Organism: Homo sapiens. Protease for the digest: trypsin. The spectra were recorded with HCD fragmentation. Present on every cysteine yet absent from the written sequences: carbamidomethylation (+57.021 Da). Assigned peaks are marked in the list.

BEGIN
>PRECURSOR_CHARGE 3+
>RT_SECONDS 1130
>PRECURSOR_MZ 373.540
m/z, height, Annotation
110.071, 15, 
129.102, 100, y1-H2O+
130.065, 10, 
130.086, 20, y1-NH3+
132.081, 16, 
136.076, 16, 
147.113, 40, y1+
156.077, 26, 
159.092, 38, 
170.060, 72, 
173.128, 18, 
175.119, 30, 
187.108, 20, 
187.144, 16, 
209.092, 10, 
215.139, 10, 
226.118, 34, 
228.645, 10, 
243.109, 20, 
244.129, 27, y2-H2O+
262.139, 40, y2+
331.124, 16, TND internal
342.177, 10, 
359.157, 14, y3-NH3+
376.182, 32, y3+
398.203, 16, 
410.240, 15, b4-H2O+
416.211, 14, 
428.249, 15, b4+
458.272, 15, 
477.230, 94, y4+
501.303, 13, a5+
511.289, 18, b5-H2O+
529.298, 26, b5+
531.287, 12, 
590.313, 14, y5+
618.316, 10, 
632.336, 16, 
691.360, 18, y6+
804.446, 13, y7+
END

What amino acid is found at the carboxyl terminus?
K (lysine).

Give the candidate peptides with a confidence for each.
AN(+0.98)KITITNDK, 0.99